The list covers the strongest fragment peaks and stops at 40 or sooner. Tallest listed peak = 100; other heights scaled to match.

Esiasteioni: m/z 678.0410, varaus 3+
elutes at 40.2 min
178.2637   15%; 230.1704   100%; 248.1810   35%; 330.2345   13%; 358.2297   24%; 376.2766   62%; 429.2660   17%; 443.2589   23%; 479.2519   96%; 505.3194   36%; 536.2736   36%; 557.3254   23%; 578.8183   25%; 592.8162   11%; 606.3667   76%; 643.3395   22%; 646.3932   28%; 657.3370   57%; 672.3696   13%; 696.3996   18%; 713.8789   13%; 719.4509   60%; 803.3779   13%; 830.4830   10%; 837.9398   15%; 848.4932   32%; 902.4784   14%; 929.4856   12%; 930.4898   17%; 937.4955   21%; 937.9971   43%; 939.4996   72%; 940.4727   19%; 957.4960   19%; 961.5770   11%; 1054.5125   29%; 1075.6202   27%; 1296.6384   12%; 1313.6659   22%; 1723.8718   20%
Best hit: (tmt)-QAQREDNLELTEK(tmt) (confidence 0.99)
Calculated monoisotopic mass: 2031.1002 Da
Intensity explained: 70%
Observed mass: 2031.101 Da
Marked peaks:
230.17: intact tag
330.23: a1
358.23: b1
376.28: y1
429.27: b2
479.25: b6^2+
505.32: y2
536.27: b7^2+
557.33: b3
592.82: b8^2+
606.37: y3
657.34: b9^2+
672.37: precursor-NH3^3+
696.40: b4-NH3
713.88: b10^2+
719.45: y4
830.48: y5-H2O
837.94: y12^2+
848.49: y5
940.47: b6-NH3
957.50: b6
961.58: y6
1054.51: b7-NH3
1075.62: y7
1296.64: b9-NH3
1313.67: b9

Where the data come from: Species sampled: Cricetulus griseus. The sample: tmt channels: CHO-K1-IgG cells, CHL-YN-IgG cells, lung tissue (triplicates); fraction: 24. Digest: trypsin. Instrument and fragmentation method: Orbitrap Fusion Lumos, HCD.